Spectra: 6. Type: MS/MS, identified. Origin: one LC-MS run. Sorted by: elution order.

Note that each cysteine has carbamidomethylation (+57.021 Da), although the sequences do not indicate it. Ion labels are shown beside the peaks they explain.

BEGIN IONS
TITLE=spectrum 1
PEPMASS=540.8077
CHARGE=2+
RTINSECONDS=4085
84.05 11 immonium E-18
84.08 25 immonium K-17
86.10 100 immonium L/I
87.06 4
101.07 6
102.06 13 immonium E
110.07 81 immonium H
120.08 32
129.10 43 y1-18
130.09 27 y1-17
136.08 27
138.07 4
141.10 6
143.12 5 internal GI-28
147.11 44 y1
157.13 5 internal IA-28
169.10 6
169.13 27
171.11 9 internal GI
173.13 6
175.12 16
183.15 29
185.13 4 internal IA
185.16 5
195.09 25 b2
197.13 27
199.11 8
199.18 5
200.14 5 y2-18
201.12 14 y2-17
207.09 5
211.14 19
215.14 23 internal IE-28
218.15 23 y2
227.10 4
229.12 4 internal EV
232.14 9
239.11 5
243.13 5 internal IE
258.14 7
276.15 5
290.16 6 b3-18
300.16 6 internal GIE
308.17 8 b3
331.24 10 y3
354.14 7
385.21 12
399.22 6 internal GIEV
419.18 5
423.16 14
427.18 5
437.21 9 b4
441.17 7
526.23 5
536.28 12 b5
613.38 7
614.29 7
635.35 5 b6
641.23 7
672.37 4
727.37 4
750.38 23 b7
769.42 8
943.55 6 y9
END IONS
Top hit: HGIEVVDIAK (prob. 0.99)

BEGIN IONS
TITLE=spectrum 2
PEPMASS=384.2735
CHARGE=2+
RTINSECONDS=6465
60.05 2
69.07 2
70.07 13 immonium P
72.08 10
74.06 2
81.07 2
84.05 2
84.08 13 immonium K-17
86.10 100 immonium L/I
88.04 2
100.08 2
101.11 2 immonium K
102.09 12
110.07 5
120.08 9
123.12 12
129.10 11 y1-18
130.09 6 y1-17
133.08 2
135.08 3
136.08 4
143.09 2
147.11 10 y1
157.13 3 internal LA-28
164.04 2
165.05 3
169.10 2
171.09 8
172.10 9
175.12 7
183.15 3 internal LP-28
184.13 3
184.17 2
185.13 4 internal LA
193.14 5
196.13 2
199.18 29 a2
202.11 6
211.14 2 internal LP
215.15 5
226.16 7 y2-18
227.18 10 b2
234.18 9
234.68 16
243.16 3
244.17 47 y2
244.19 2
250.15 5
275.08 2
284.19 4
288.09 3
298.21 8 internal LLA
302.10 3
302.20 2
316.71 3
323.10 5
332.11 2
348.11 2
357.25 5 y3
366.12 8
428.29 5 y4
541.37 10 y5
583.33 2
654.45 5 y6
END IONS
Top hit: ILLALPK (prob. 0.99)

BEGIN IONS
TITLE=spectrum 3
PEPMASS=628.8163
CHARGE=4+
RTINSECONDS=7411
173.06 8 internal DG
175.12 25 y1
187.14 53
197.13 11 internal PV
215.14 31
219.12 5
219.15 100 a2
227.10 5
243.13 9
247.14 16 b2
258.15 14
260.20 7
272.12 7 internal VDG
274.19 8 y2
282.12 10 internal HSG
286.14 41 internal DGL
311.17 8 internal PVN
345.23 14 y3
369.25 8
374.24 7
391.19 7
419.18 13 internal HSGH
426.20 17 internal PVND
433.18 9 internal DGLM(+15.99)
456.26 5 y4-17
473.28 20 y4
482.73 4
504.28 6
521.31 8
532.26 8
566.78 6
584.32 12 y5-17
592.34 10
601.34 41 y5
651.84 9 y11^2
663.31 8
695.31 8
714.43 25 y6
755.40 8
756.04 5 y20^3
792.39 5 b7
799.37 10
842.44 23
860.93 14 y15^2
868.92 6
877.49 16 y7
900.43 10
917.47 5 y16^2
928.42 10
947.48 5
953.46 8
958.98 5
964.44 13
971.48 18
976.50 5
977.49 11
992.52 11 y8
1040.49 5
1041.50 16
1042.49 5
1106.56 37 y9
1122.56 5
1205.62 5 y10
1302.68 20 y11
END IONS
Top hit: FVDGLM(+15.99)IHSGHPVNDYIQQAVR (prob. 0.99)

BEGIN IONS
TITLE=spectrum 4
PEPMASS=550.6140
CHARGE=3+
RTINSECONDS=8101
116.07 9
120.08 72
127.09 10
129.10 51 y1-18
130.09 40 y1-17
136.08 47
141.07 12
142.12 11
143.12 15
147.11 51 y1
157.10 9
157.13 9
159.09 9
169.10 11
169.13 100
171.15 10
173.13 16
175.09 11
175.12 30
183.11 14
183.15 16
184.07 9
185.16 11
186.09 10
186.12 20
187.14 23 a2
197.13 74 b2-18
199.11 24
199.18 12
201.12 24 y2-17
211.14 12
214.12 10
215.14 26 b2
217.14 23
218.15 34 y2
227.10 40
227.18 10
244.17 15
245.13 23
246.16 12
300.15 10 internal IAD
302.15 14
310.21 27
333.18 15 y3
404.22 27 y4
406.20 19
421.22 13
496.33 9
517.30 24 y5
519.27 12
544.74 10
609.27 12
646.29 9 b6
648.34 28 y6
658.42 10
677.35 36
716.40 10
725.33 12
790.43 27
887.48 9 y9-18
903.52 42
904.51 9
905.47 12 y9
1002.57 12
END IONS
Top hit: ITDMANVGSLMIADAK (prob. 0.99)

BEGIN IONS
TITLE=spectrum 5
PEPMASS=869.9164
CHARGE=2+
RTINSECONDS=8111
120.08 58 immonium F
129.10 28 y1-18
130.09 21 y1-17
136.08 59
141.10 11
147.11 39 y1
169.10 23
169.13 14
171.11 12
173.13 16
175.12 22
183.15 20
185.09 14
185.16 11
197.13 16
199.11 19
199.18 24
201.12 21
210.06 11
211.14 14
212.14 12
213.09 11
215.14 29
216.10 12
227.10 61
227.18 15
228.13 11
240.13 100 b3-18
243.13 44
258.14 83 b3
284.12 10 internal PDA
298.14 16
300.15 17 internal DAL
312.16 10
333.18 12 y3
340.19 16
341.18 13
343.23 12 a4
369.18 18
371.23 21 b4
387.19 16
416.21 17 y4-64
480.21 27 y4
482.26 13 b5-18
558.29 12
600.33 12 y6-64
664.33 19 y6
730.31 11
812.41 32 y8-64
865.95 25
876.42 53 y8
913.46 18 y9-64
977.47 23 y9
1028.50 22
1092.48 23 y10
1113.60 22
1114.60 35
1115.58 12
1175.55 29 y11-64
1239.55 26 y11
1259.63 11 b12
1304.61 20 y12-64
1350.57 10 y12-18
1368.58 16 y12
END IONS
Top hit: GSILEFDTPDALM(+15.99)ADK (prob. 0.99)

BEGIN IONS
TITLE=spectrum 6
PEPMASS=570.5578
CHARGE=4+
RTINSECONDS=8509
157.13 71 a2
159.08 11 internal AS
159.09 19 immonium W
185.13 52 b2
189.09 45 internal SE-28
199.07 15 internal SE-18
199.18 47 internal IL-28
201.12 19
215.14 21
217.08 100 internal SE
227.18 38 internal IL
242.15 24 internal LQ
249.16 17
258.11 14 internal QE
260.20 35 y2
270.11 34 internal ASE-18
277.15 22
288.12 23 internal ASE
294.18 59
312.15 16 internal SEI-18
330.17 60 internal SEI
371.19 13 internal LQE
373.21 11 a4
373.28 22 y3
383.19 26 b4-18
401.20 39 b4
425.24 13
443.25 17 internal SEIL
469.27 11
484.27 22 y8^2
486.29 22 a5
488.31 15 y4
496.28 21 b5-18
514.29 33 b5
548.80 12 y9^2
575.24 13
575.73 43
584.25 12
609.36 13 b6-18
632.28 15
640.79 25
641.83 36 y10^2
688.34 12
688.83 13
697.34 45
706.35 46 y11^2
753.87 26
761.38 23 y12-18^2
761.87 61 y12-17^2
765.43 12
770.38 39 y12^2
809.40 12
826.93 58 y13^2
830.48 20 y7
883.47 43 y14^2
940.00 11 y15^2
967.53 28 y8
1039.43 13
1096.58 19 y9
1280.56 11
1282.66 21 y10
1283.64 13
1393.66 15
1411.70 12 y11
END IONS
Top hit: LASEILLQEWEHARDDLLK (prob. 0.99)

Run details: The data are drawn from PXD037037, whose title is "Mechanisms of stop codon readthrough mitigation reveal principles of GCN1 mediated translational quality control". Species in the dataset: Caenorhabditis elegans and Homo sapiens. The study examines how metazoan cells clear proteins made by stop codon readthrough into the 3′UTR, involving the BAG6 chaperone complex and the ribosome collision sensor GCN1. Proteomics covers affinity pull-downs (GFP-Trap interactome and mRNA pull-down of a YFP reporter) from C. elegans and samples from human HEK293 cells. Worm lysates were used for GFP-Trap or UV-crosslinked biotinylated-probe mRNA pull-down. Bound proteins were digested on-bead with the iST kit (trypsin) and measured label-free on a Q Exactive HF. Protease for the digest: trypsin. The spectra come from Q Exactive HF, and fragmentation was by HCD.